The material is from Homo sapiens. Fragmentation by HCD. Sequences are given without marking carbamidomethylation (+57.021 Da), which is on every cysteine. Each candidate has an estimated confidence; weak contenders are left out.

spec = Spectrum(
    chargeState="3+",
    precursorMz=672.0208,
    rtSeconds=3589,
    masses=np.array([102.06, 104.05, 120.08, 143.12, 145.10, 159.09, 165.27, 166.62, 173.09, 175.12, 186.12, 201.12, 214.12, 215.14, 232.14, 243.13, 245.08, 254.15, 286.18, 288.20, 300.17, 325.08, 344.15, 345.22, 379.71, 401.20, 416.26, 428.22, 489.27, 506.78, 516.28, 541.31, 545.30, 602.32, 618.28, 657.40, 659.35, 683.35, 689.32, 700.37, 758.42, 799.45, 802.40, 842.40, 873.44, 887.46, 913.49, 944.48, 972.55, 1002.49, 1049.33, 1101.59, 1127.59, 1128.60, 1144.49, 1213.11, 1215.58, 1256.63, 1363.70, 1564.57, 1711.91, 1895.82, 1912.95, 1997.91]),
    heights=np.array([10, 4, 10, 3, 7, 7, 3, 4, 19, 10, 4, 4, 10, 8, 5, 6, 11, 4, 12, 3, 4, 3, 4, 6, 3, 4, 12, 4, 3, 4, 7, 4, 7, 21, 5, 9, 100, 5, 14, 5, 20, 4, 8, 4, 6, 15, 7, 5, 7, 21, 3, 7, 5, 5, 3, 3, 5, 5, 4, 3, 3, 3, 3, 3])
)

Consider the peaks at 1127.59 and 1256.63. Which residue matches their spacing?
The match is glutamate (E): gap 129.04, residue mass 129.04.

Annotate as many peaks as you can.
175.12 -> y1 | 232.14 -> y2 | 345.22 -> y3 | 416.26 -> y4 | 545.30 -> y5 | 602.32 -> y6 | 659.35 -> y7 | 758.42 -> y8 | 379.71 -> y8^2 | 887.46 -> y9 | 1002.49 -> y10 | 173.09 -> b2 | 286.18 -> b3 | 700.37 -> b6 | 799.45 -> b7 | 913.49 -> b8 | 506.78 -> b9^2 | 1127.59 -> b10 | 1256.63 -> b11 | 683.35 -> b6-NH3 | 145.10 -> a2 | 186.12 -> int(VN-CO) | 214.12 -> int(VN) | 245.08 -> int(DE) | 300.17 -> int(LW) | 344.15 -> int(VDE) | 428.22 -> int(VNVD) | 102.06 -> imm(E) | 159.09 -> imm(W) | 1128.60 -> b10+i

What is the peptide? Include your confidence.
TALWGK(+43.01)VNVDEVGGEALGR (good, 95%)

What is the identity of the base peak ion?
The ion observed at m/z 659.35 is y7. It represents the last 7 residues (GGEALGR), charge 1+.